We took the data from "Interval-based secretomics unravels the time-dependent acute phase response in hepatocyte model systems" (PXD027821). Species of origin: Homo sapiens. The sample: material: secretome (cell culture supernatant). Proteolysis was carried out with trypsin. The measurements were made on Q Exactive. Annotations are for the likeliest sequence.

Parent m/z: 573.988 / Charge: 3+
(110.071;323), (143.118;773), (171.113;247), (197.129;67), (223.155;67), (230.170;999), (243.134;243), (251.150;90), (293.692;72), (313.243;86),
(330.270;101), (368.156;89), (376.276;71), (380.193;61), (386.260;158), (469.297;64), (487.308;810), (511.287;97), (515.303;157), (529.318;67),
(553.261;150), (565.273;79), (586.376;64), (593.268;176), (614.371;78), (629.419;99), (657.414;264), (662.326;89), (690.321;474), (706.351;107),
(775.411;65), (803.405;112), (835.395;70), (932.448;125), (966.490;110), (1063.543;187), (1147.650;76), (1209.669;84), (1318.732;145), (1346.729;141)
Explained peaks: y(4) = 511.29; y(8) = 966.49; y(9) = 1063.54; b(2) = 171.11; b(4) = 657.41; b(9) = 1209.67; b(10) = 1346.73; y(2)-H2O = 243.13; a(2) = 143.12; a(4) = 629.42; a(10) = 1318.73; internal-TEH = 368.16; internal-EHI = 380.19; internal-PPQTE = 553.26; internal-VEK[TMT6plex] = 586.38; internal-PQTEH = 593.27; internal-PPQTEH = 690.32; internal-PQTEHI = 706.35; imm H = 110.07; tag ion = 230.17
Interpretation: AVEK[TMT6plex]PPQTEHIEL
Assignment confidence: more likely than not
Could also be: none close
Measured neutral mass: 1718.942 Da